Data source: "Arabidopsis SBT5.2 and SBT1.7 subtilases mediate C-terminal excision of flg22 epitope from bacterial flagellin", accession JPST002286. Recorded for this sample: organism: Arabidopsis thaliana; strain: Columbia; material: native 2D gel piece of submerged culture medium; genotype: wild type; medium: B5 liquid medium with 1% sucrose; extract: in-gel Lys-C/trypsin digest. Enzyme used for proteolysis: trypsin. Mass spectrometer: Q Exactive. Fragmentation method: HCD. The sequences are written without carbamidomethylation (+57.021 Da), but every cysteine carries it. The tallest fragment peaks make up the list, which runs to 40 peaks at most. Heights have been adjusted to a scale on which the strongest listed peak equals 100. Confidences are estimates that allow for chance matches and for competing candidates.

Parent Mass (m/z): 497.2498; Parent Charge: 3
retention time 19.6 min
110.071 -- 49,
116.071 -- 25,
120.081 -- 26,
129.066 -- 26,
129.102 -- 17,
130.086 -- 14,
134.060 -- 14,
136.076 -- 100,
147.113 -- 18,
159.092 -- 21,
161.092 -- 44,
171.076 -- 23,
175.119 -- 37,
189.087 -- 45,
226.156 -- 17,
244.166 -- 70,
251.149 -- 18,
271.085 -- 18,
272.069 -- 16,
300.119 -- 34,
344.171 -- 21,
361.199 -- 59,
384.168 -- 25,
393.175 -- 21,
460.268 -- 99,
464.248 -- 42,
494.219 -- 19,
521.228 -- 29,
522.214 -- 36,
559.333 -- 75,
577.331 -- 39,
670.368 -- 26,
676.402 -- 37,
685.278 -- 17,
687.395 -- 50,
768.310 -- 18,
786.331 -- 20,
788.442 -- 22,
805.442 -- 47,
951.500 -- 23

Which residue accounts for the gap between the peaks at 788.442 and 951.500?
Observed difference: 163.058. Matching residue: tyrosine (Y). Residue mass: 163.063.

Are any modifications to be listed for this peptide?
None.

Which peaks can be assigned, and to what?
  110.071 H immonium
  136.076 Y immonium
  159.092 W immonium
  175.119 y1
  251.149 internal-LH
  271.085 b2-H2O
  272.069 b2-NH3
  344.171 y2-NH3
  361.199 y2
  384.168 b3-H2O
  393.175 b6-H2O(2+)
  460.268 y3
  521.228 b4-H2O
  522.214 b4-NH3
  559.333 y4
  670.368 y5-NH3
  685.278 b5-NH3
  687.395 y5
  786.331 b6-NH3
  788.442 y6
  951.500 y7

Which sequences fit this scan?
QCLHYTQVVWR (firm)
Probably mixed in: TSEVIGYPK [z=2] - y1 147.113, b2 189.087, y2 244.166, y4 464.248, y5 577.331, y6 676.402, y7 805.442